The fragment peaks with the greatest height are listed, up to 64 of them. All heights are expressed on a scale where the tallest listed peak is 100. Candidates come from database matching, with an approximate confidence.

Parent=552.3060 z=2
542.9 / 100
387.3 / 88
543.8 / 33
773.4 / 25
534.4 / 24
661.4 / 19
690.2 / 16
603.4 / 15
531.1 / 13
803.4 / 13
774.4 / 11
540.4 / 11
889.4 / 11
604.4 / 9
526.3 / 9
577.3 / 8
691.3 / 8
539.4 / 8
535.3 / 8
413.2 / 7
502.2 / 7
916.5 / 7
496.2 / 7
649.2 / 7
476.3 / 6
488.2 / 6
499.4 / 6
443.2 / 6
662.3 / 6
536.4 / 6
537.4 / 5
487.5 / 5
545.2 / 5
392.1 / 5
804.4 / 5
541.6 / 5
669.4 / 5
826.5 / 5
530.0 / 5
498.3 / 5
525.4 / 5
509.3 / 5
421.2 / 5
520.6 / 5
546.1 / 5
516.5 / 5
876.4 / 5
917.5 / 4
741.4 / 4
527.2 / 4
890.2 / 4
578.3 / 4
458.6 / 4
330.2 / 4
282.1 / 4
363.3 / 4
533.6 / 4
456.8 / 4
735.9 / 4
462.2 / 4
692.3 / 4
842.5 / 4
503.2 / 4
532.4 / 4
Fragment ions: b3 (330.2) | y3 (363.3) | b4 (443.2) | y4 (476.3) | precursor-H2O++ (542.9) | y6 (661.4) | y6 iso1 (662.3) | b7 (741.4) | b8 (842.5) | y8 (889.4) | y8 iso1 (890.2)
Best hit: LTDLGQLTSR
Probability: 99%
Next best: n/a
Mods: none | Chemical formula: C46H82N14O17 | Error: -0.7 ppm | Matched intensity: 26% | Bonds covered: 6 of 9 | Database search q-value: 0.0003 | Precursor neutral mass: 1102.597 Da | Residues the ladder does not order: L1-T2, G5-Q6, S9-R10

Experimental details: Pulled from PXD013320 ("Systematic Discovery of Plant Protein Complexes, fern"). The sample was sourced from Ceratopteris richardii. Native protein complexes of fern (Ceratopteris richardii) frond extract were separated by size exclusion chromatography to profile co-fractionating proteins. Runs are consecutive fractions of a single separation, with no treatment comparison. Proteins were cut into peptides with trypsin. The mass spectrometer used for acquisition was Orbitrap Fusion. Fragment masses are of low resolution, good to about 0.5 m/z.